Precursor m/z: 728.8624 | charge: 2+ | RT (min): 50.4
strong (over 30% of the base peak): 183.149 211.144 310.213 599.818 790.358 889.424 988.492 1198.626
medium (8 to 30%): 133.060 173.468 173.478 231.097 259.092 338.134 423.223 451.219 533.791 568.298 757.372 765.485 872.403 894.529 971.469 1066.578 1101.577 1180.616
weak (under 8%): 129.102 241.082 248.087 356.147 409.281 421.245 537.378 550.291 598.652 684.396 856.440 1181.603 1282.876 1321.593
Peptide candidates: {"EEPLVVKVEEGDN": 0.99}
Mass error: +0.6 ppm; Explained intensity: 85%; Cleavages seen: 8 of 12; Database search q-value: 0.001; Protein match: B-lymphocyte antigen CD19 (CD19, P15391); Residues: 21-33; Protein's organism: Homo sapiens
Assignments: y1 +N at 133.06 | y2 +D at 248.09 | y7 at 790.36 | y8 +V at 889.42 | y9 +V at 988.49 | y10 +L at 1101.58 | y11 +P at 1198.63 | y11(2+) at 599.82 | b2 +EE at 259.09 | b3 +P at 356.15 | b5 +LV at 568.30 | b8 +VKV at 894.53 | y8-NH3 at 872.40 | y9-NH3 at 971.47 | y11-H2O at 1180.62 | y11-NH3 at 1181.60 | b2-H2O at 241.08 | b3-H2O at 338.13 | b4-H2O at 451.22 | b5-H2O at 550.29 | a2 at 231.10 | internal PL-CO at 183.15 | internal PL at 211.14 | internal PLV at 310.21 | internal PLVV at 409.28 | internal PLVVK at 537.38

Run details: Sample from Homo sapiens. Sample details: material: B lymphoblastoid cells (EBV-transformed), HLA-DQ8 immunopurified peptides; extract: anti-HLA-DQ immunoaffinity, acid elution. Undigested sample; no protease applied. Mass spectrometer: Orbitrap Fusion.